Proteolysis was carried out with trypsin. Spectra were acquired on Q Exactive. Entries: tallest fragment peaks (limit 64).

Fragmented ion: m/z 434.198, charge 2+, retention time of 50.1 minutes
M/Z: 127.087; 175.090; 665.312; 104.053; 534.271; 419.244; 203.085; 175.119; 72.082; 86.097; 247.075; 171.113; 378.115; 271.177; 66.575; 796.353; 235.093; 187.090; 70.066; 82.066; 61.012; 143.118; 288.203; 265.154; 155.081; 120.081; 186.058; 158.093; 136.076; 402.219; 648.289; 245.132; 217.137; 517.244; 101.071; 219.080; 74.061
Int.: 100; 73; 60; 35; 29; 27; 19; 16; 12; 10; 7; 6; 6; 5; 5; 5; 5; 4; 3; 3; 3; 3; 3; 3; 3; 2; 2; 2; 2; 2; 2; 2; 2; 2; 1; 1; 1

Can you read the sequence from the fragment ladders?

With a charge of 2+, the precursor at m/z 434.198 amounts to 866.381 Da as a neutral molecule.

From a start of water plus a proton (19.018), the y ions read from the C-terminal end:
y1 175.119: +156.101 = R
y2 288.203: +113.084 = L/I
y3 419.244: +131.041 = M
y4 534.271: +115.027 = D
y5 665.312: +131.041 = M
y6 796.353: +131.041 = M
What is left from the last y ion to MH+: 71.04 = A

Spectrum assigned to AMMDMIR (calc. 866.381 Da). Caveat: nothing in these steps tells L from I.

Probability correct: 99%
Annotated peaks: 86.097: imm(L/I) | 104.053: imm(M) | 158.093: y1-NH3 | 175.090: a2 | 175.119: y1 | 203.085: b2 | 217.137: int. MI-CO | 219.080: int. MD-CO | 245.132: int. MI | 247.075: int. MD | 271.177: y2-NH3 | 288.203: y2 | 378.115: int. MMD | 402.219: y3-NH3 | 419.244: y3 | 517.244: y4-NH3 | 534.271: y4 | 648.289: y5-NH3 | 665.312: y5 | 796.353: y6